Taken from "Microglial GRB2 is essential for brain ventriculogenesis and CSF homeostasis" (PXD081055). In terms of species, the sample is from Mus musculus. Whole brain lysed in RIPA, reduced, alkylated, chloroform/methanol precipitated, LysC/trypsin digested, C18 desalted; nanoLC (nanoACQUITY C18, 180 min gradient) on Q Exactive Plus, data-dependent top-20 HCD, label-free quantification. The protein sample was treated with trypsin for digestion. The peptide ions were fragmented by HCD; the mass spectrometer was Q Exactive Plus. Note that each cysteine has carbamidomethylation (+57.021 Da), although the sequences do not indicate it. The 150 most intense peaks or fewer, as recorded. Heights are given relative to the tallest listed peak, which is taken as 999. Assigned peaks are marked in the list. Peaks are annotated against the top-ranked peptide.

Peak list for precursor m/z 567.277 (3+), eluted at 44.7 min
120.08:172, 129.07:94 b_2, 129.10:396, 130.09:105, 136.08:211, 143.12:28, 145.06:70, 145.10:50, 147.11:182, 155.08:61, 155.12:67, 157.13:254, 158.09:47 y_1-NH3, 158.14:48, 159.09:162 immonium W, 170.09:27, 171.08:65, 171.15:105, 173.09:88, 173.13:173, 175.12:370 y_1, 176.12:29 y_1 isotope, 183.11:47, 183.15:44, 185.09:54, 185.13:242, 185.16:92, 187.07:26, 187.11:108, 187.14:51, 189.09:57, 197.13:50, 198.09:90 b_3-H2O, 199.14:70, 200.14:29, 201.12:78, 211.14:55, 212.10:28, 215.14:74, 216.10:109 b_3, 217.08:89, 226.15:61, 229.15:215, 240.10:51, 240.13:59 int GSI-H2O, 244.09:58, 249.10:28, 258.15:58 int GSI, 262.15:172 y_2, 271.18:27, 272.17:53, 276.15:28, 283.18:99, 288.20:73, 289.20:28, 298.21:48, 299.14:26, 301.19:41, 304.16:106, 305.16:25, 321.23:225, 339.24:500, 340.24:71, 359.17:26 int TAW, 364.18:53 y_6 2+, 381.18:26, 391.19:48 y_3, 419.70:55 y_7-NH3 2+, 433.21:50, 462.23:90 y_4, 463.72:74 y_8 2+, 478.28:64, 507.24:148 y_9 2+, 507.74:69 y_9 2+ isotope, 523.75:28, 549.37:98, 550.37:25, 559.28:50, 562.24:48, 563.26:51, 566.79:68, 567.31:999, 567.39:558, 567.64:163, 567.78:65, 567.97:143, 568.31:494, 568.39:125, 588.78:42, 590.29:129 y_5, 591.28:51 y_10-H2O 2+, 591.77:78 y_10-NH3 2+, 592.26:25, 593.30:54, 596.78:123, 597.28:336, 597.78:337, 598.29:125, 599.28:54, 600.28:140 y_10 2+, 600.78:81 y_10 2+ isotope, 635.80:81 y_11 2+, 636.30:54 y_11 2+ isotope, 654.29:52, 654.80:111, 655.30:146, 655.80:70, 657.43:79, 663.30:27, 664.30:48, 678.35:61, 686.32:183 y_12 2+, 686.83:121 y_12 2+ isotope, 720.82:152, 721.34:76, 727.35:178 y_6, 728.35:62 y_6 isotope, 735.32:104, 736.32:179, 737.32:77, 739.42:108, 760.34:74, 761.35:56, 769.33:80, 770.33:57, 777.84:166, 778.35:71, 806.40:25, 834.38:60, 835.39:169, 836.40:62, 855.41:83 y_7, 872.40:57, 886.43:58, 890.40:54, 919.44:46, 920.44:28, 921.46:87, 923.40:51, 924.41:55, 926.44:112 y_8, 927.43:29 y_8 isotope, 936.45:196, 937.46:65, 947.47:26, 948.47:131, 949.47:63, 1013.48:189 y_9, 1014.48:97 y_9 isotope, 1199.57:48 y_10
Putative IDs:
- AGSITAWSAQHQAESR	very strong
PTMs: none | Monoisotopic mass: 1698.8074 Da | Explained intensity: 22% | Bond coverage: 14 of 15 | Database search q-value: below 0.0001 | From protein: RIKEN cDNA B630019K06 gene (B630019K06Rik, Q7TNS5) | Residues: 279-294 | Organism: Mus musculus | Precursor neutral mass: 1698.809 Da